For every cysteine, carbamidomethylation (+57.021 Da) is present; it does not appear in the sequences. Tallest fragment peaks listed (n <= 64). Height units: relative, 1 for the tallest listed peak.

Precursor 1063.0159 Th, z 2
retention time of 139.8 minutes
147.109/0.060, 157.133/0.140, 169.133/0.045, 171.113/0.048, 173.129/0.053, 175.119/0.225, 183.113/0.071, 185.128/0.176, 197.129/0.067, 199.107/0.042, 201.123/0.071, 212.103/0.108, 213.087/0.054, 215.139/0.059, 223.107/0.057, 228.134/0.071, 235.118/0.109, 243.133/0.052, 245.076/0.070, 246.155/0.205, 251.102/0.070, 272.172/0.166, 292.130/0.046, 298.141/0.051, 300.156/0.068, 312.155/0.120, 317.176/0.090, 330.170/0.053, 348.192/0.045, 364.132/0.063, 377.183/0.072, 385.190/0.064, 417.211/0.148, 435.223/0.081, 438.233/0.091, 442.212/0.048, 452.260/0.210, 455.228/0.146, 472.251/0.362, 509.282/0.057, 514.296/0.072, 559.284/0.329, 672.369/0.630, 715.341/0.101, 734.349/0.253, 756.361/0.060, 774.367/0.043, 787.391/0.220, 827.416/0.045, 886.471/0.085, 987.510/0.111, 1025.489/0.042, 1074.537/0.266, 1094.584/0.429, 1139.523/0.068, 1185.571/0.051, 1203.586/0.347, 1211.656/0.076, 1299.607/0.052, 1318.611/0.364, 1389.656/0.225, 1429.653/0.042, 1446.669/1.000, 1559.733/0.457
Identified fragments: 175.119 [y1], 246.155 [y2], 472.251 [y4], 559.284 [y5], 672.369 [y6], 787.391 [y7], 886.471 [y8], 987.510 [y9], 1074.537 [y10], 1203.586 [y11], 1318.611 [y12], 1389.656 [y13], 1446.669 [y14], 185.128 [b2], 348.192 [b3], 435.223 [b4], 455.228 [y4-NH3], 1185.571 [y11-H2O], 1429.653 [y14-NH3], 417.211 [b4-H2O], 157.133 [a2], 171.113 [internal LG], 173.129 [internal TV-CO], 183.113 [internal TV-H2O], 201.123 [internal TV], 223.107 [internal YS-CO], 245.076 [internal DE], 251.102 [internal YS], 298.141 [internal PEA]
First choice: AIYSMLGADESTVDLSPEAR, high
Theoretical neutral mass: 2124.0045 Da
Precursor error: +6.0 ppm
Matched intensity: 62%
Backbone bonds with an ion: 16 of 19
Species: Schistosoma mansoni
Neutral mass: 2124.017 Da
Residues the ladder does not order: A1-I2, M5-L6, P17-E18

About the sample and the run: The specimen is from Schistosoma mansoni. Recorded for this sample: material: male posterior third (back end); time: adult, 45 days after mouse infection; sex: male. Cleavage enzyme: trypsin.